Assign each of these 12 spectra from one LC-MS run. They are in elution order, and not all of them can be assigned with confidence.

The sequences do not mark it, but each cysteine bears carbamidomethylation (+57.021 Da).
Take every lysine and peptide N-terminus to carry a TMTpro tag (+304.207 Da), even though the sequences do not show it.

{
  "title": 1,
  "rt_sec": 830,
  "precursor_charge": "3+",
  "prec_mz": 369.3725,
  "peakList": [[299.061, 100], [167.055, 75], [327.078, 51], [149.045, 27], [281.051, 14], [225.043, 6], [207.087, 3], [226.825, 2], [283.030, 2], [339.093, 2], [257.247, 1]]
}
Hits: unknown
Precursor neutral mass: 1105.096 Da

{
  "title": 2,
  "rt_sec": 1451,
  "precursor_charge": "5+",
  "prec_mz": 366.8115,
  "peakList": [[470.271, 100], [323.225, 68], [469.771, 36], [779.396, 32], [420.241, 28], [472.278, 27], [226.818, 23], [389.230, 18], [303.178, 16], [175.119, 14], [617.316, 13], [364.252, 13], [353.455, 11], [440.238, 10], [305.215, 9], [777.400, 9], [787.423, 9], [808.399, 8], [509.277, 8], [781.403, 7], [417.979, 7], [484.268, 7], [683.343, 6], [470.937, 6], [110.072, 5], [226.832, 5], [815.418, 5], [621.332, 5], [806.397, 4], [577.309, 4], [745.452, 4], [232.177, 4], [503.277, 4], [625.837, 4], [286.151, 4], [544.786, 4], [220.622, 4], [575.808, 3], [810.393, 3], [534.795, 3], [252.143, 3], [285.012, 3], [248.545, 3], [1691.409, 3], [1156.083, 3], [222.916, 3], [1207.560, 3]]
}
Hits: unknown
Precursor neutral mass: 1829.021 Da

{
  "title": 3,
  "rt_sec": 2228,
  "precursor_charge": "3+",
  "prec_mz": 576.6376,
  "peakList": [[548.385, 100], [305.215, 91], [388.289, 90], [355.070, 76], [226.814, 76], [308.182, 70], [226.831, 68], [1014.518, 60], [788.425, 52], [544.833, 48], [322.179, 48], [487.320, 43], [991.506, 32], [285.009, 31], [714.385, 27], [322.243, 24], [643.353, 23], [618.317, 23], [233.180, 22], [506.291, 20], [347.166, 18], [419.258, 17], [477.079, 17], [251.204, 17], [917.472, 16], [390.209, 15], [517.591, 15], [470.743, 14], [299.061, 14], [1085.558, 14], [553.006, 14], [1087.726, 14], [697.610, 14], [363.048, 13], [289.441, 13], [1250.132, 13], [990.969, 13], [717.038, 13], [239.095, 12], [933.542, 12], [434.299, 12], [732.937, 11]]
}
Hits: unidentified
Precursor neutral mass: 1726.891 Da

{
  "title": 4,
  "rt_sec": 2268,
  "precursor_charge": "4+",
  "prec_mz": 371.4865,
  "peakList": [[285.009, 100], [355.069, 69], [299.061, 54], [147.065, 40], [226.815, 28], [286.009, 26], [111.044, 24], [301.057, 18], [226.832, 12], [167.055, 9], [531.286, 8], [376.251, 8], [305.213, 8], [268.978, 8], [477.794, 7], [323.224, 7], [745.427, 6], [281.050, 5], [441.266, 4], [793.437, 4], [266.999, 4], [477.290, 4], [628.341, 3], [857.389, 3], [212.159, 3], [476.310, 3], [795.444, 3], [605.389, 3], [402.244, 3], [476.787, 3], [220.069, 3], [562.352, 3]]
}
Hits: unknown
Precursor neutral mass: 1481.917 Da

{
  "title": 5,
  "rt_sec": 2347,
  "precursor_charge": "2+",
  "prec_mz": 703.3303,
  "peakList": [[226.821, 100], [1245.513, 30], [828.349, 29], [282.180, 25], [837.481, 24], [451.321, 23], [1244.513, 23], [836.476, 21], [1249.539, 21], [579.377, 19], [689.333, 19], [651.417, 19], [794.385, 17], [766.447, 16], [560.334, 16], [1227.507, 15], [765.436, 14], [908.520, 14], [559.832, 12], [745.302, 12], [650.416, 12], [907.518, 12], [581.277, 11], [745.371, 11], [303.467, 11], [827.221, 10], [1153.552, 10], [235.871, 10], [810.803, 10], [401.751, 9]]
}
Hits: no confident match
Precursor neutral mass: 1404.646 Da

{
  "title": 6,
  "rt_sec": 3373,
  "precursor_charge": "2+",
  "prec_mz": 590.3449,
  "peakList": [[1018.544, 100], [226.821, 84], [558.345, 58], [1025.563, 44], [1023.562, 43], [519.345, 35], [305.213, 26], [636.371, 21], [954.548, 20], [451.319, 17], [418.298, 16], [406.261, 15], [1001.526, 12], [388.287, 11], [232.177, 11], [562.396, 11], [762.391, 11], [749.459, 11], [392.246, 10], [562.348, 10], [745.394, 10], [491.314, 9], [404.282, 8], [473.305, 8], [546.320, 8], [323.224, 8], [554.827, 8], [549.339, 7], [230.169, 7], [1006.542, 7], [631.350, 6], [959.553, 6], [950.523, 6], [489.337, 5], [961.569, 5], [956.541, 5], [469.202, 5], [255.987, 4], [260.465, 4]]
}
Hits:
  IMSIQGAR (prob. 60%)
Precursor neutral mass: 1178.675 Da
Fragment assignments: 305.213 = intact tag, 418.298 = b1, 549.339 = b2, 631.350 = y6, 636.371 = b3, 749.459 = b4, 762.391 = y7

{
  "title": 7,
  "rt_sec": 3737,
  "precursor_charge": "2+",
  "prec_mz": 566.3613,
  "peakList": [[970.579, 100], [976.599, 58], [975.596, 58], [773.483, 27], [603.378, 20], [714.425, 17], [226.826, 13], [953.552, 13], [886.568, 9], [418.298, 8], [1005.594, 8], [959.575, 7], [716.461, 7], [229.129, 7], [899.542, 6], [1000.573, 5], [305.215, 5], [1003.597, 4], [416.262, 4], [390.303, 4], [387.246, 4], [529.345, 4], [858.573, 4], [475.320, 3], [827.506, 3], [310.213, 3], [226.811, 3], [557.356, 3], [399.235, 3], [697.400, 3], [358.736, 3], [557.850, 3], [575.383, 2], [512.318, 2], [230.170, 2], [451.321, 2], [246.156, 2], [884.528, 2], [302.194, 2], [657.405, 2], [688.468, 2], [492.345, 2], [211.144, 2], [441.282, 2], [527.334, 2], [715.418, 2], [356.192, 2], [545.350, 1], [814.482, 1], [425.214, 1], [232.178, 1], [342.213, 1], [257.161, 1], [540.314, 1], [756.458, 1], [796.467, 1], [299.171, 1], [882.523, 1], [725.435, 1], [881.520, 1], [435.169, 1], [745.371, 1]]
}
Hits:
  LGQLGIAR (prob. 95%)
Share of listed intensity explained: 31% | Cleavages seen: 6 of 7 | Protein match: Peptidase, M16 family (Bd1078, Q6MNZ4) | Precursor neutral mass: 1130.708 Da
Fragment assignments: 229.129 = y2-NH3, 246.156 = y2, 299.171 = GQL internal, 305.215 = intact tag, 342.213 = y3-NH3, 356.192 = GQLG internal, 390.303 = a1, 399.235 = y4-NH3, 416.262 = y4, 418.298 = b1, 475.320 = b2, 512.318 = y5-NH3, 529.345 = y5, 557.356 = p-H2O²⁺, 557.850 = p-NH3²⁺, 575.383 = a3, 603.378 = b3, 657.405 = y6, 688.468 = a4, 697.400 = y7-NH3, 714.425 = y7, 716.461 = b4, 756.458 = b5-NH3, 773.483 = b5, 858.573 = a6, 886.568 = b6

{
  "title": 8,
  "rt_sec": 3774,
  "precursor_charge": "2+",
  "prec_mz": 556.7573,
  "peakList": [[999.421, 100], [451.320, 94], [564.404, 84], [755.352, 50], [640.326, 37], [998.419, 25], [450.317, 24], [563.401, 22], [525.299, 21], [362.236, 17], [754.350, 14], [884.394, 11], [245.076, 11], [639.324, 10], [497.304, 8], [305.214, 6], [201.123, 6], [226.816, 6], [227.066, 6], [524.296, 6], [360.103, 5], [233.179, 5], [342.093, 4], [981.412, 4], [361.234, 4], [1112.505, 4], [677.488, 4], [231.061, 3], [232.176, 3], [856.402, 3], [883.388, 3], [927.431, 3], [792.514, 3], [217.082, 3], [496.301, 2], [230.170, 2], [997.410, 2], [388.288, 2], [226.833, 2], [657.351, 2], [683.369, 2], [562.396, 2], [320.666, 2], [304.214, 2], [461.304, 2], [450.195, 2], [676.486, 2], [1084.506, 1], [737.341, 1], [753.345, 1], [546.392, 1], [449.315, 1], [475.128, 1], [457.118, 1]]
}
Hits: none found
Precursor neutral mass: 1111.500 Da

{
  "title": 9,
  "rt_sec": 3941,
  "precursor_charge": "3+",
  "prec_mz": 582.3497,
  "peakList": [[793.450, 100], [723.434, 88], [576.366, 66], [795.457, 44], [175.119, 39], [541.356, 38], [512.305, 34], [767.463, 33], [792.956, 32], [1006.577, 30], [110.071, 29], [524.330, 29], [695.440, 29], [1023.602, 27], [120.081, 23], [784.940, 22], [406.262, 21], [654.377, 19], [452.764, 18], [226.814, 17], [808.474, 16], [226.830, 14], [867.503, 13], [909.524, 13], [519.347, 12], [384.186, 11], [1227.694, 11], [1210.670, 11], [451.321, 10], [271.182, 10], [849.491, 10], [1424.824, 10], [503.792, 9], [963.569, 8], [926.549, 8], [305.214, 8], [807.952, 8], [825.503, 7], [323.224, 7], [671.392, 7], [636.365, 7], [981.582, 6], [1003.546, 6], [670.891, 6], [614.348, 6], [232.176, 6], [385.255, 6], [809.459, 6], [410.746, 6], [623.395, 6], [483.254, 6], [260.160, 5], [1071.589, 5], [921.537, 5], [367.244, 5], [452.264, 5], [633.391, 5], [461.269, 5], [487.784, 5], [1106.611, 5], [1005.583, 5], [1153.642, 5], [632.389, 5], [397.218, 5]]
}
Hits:
  NRFPTIFNK (prob. 50%)
Precursor neutral mass: 1744.027 Da
Fragment assignments: 120.081 = imm. F, 503.792 = y6-NH3²⁺, 512.305 = y6²⁺, 808.474 = y4-NH3, 825.503 = y4, 909.524 = y5-NH3, 926.549 = y5, 1005.583 = y6-H2O, 1006.577 = y6-NH3, 1023.602 = y6, 1153.642 = y7-NH3

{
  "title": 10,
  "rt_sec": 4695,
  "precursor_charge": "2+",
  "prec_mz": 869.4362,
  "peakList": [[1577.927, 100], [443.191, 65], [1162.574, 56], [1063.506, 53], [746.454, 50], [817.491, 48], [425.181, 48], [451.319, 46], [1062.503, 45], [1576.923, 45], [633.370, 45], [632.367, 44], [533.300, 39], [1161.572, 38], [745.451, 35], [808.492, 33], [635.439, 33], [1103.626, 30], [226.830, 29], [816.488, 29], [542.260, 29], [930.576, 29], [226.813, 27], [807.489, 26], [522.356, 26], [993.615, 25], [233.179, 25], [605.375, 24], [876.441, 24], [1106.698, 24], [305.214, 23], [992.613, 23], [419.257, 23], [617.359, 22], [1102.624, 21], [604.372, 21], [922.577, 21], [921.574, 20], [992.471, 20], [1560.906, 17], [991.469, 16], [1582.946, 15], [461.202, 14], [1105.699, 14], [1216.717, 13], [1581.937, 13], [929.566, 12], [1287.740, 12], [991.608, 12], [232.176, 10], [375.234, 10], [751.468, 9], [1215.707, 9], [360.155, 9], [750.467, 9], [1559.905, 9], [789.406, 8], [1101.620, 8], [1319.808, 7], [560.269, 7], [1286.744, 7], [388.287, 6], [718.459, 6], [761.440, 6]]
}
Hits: no peptide assigned
Precursor neutral mass: 1736.858 Da
Some peaks fit a peptide that may have been co-isolated: NNVLALGDLAK, charge 2, m/z 868.53; its peaks: 451.319 = y1, 522.356 = y2, 533.300 = b2, 632.367 = b3, 635.439 = y3, 745.451 = b4, 750.467 = y4, 807.489 = y5, 816.488 = b5, 991.608 = y7, 1101.620 = b8

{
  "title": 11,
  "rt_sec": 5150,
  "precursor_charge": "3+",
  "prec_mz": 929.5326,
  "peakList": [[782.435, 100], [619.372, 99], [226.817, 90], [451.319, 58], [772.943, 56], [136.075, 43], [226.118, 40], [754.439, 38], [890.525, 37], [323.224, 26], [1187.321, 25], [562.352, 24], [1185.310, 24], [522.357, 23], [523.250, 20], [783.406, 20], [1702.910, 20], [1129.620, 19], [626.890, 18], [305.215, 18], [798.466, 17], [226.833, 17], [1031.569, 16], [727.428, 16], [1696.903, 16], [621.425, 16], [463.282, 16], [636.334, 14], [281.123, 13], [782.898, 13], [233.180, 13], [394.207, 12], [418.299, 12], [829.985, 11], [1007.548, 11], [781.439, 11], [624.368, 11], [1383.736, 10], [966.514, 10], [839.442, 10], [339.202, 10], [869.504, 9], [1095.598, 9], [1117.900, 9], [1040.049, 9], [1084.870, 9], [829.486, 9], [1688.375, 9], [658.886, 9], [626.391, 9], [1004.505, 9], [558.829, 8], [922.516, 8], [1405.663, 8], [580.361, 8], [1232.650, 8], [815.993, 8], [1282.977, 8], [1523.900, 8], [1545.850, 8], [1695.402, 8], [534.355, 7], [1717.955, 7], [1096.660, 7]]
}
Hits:
  EKSYLSLDLPYAAFEK (prob. 99%)
Share of listed intensity explained: 26% | Cleavages seen: 9 of 15 | Protein match: Swiss Army Knife 2H phosphoesterase domain-containing protein (Bd2054, Q6MLF7) | Precursor neutral mass: 2785.576 Da
Fragment assignments: 136.075 = imm. Y, 305.215 = intact tag, 451.319 = y1, 558.829 = b4²⁺, 562.352 = y2-H2O, 580.361 = y2, 658.886 = b6²⁺, 727.428 = y3, 772.943 = b8²⁺, 781.439 = y4-NH3, 798.466 = y4, 829.486 = b9²⁺, 829.985 = b9²⁺ iso1, 869.504 = y5, 1095.598 = b14-NH3²⁺, 1129.620 = y7

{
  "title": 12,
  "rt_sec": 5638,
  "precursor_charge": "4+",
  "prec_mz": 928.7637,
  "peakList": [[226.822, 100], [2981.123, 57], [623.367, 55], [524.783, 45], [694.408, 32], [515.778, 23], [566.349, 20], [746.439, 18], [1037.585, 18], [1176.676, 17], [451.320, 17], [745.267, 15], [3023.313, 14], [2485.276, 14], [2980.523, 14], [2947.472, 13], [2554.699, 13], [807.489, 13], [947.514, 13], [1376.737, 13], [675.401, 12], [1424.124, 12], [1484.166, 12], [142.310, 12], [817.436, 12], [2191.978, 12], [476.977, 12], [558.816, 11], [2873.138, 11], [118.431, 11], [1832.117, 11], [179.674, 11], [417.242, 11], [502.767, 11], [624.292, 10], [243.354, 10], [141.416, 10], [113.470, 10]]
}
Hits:
  LQEASNTLAGSPSALQLAYLQTLTEIAGDK (prob. 90%)
Share of listed intensity explained: 29% | Cleavages seen: 10 of 29 | Protein match: Band 7 protein (Bd2304, Q6MKS9) | Precursor neutral mass: 3711.026 Da
Fragment assignments: 451.320 = y1, 566.349 = y2, 623.367 = y3, 675.401 = b3, 694.408 = y4, 746.439 = b4, 807.489 = y5, 947.514 = b6, 1037.585 = y7, 1376.737 = b11

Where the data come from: Derived from Bdellovibrio bacteriovorus HD100. Sample details: strain: HD100 and K-12 MG1655; material: cell pellet; genotype: wild type; medium: Ca/HEPES buffer. The protease here was trypsin. Recorded on Orbitrap Fusion Lumos.